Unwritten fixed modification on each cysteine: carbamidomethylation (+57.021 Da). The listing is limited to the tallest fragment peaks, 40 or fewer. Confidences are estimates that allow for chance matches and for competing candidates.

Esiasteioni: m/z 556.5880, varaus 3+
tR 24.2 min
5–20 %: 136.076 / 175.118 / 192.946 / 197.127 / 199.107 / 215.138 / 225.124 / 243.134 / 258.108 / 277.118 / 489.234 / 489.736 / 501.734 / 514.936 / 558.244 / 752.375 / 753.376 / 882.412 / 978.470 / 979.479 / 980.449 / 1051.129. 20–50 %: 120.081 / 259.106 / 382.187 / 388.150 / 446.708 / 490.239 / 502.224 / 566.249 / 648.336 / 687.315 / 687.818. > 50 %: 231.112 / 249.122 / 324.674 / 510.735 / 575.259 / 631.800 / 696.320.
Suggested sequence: EFELEQEN[Deamidated]TESRR [0.99]
Modified residues: deamidation on N8 | Precursor mass error: -0.8 ppm | Bonds covered: 8 of 12 | Measured neutral mass: 1666.742 Da
What each peak is:
imm(F): 120.081
y1: 175.118
internal-EL-28: 215.138
internal-EL-18: 225.124
internal-EL: 243.134
a2: 249.122
internal-EQ: 258.108
b2-18: 259.106
b2: 277.118
y5^2+: 324.674
y6^2+: 382.187
b3-18: 388.150
y7^2+: 446.708
y8-18^2+: 501.734
y8-17^2+: 502.224
y8^2+: 510.735
y9-18^2+: 566.249
y9^2+: 575.259
y10^2+: 631.800
y5: 648.336
y11-18^2+: 687.315
y11-18^2+ isotope: 687.818
y11^2+: 696.320

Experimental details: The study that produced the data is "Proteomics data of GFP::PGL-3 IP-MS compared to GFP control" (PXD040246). The sample comes from Caenorhabditis elegans. Embryo extracts incubated with GFP-Trap beads, washed, boiled in SDS buffer, SDS-PAGE and in-gel digestion; nanoLC (C18, 73-min gradient) on Orbitrap Exploris 480 with FAIMS Pro (CV -45/-65), DDA, label-free quantification. Sample conditions: material: embryos; treatment: heat stress (26 °C); extract: GFP-Trap immunoprecipitation. Proteolytic enzyme: trypsin. The mass spectrometer used was Orbitrap Exploris 480, with HCD as the fragmentation method.